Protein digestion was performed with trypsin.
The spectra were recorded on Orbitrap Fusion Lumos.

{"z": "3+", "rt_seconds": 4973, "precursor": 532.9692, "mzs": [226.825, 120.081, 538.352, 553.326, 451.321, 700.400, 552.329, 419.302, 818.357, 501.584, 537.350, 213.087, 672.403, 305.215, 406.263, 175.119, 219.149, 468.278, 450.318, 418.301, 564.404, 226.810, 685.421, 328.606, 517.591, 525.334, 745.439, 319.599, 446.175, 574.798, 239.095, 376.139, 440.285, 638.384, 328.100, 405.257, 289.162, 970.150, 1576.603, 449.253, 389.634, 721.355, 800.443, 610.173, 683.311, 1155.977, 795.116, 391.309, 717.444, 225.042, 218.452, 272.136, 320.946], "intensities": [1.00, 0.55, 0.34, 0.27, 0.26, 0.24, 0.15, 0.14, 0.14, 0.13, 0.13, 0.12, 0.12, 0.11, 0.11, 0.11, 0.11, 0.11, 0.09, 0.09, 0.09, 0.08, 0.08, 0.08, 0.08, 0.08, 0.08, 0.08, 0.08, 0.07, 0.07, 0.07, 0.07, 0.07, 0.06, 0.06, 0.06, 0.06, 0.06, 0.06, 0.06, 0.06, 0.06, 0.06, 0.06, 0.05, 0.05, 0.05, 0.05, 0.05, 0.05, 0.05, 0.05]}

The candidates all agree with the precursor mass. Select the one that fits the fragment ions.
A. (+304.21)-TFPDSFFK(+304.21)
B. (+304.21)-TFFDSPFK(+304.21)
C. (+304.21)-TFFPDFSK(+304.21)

Option: C; peptide: (+304.21)-TFFPDFSK(+304.21). Matched ions (b and y): 3 for A, 5 for B and 8 for C.

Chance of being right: 0.99
Marked peaks: y_1 (451.321) | y_2 (538.352) | y_3 (685.421) | y_4 (800.443) | y_5 2+ (449.253) | b_1 (406.263) | b_2 (553.326) | b_3 (700.400) | a_2 (525.334) | a_3 (672.403) | imm. F (120.081) | tag ion (305.215)